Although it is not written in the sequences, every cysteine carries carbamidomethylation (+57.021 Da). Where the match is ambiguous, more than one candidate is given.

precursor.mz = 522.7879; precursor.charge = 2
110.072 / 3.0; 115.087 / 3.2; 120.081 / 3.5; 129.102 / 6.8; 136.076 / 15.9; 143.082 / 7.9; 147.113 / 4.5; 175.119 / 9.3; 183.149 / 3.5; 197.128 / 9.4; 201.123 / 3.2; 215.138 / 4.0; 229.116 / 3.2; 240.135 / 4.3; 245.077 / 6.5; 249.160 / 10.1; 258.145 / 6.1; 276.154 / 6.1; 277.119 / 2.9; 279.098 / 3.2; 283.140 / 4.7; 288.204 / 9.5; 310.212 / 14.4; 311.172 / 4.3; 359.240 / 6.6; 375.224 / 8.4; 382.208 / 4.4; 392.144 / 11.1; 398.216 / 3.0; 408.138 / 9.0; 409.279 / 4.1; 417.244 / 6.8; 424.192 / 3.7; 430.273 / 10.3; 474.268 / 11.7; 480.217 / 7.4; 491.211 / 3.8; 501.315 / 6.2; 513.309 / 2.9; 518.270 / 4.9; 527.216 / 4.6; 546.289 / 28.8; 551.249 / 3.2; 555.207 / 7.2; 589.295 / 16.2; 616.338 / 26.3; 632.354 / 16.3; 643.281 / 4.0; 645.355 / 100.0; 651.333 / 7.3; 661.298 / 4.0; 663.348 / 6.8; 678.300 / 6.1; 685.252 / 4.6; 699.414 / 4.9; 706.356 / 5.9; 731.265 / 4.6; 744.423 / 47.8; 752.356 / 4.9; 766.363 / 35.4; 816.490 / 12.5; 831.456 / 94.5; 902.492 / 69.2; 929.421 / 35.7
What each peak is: 175.119 = y1 | 288.204 = y2 | 417.244 = y3 | 546.289 = y4 | 645.355 = y5 | 744.423 = y6 | 831.456 = y7 | 902.492 = y8 | 143.082 = b2 | 283.140 = b4-H2O | 382.208 = b5-H2O | 115.087 = a2 | 201.123 = internal VE-CO | 229.116 = internal VE | 240.135 = internal ASV-H2O | 258.145 = internal ASV
Match: AAASVVEELR
P(correct): 99%
Formula: C44H77N13O16
Error: +0.1 ppm
Intensity explained: 50%
Bond coverage: 8 of 9
Source protein: Uncharacterized protein (PPAR00522_LOCUS16029, A0A6U0XHU4)
Protein positions: 199-208
Residues the ladder does not order: none

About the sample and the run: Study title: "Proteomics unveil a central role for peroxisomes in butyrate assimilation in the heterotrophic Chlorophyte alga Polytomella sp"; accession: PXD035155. The biological material was derived from Polytomella sp. SAG 198.80. Sample conditions: strain: SAG 198.80; material: cells; medium: HBP medium with butyrate (1 gC/L); time: exponential growth phase. The proteins were cleaved with trypsin. Source instrument: Q Exactive HF.